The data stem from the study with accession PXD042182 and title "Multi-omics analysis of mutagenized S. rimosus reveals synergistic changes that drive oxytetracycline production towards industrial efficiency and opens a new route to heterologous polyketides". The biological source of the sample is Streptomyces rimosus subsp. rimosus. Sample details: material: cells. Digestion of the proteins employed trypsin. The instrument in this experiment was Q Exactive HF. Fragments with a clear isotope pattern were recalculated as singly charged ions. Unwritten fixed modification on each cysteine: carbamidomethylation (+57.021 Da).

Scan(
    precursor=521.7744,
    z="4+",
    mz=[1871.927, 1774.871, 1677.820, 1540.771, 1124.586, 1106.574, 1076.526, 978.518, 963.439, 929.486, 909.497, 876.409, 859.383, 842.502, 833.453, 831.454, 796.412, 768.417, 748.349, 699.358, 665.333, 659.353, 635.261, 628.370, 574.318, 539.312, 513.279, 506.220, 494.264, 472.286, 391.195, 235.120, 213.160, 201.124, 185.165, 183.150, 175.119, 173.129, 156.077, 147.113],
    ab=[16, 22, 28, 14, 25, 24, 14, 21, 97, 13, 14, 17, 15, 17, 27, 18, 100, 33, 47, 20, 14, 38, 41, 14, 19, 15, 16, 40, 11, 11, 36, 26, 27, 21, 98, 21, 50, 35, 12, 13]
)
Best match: IVPPHVLDHLSQLEDTDR
Assignment confidence: 99%
Next best: none close
Modified residues: none
Calculated mass: 2083.0698 Da
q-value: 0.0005
Protein's organism: Streptomyces rimosus
Observed mass: 2083.068 Da
Termini: one end was not made by the enzyme
Stretches of unproven order: I1-V2, V6-H9, T16-D17
Assignments: 173.129 [internal LS-CO] | 175.119 [y(1)+] | 185.165 [a(2)+] | 201.124 [internal LS] | 213.160 [b(2)+] | 235.120 [internal PH] | 391.195 [y(3)+] | 506.220 [y(4)+] | 635.261 [y(5)+] | 659.353 [internal PPHVLD] | 699.358 [internal PHVLDH] | 748.349 [y(6)+] | 859.383 [y(7)-NH3+] | 876.409 [y(7)+] | 963.439 [y(8)+] | 1076.526 [y(9)+] | 1540.771 [y(13)+] | 1677.820 [y(14)+] | 1774.871 [y(15)+] | 1871.927 [y(16)+]